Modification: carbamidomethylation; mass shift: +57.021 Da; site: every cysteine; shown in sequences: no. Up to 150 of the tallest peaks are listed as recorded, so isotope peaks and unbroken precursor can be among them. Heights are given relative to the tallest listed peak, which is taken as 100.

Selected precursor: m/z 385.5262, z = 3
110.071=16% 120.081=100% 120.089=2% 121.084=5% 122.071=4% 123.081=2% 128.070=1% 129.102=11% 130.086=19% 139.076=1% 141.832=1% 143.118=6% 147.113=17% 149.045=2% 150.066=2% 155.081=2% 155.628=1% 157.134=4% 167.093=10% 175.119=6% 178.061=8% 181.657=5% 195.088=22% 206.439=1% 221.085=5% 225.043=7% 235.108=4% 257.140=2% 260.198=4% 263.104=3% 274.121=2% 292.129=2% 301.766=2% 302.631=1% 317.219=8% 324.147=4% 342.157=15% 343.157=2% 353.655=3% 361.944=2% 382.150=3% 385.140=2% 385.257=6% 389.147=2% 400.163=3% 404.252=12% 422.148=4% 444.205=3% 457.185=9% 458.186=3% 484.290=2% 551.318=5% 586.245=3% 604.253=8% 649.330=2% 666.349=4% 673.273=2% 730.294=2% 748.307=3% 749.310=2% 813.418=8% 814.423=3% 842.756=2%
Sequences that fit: {"FGHFDFSGIK": 0.99}
Modifications: none
Mass error: +1.0 ppm
Share of listed intensity explained: 75%
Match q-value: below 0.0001
Observed mass: 1153.557 Da
Annotated peaks: imm(H) = 110.071 | imm(F) = 120.081 | imm(F) isotope = 121.084 | y(1)-H2O+ = 129.102 | y(1)-NH3+ = 130.086 | y(1)+ = 147.113 | internal GH-CO = 167.093 | internal GH = 195.088 | internal FS = 235.108 | y(2)+ = 260.198 | internal FD = 263.104 | internal FSG-H2O = 274.121 | internal FSG = 292.129 | b(5)++ = 302.631 | y(3)+ = 317.219 | b(3)-H2O+ = 324.147 | b(3)+ = 342.157 | internal HFD = 400.163 | y(4)+ = 404.252 | internal GHFD = 457.185 | internal GHFD isotope = 458.186 | y(5)+ = 551.318 | b(5)-H2O+ = 586.245 | b(5)+ = 604.253 | y(6)+ = 666.349 | y(7)+ = 813.418 | y(7)+ isotope = 814.423

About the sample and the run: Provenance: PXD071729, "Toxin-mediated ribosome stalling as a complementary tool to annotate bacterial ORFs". organism=Mycobacterium tuberculosis H37Rv. The proteins had been digested by trypsin. Instrument: Orbitrap Eclipse.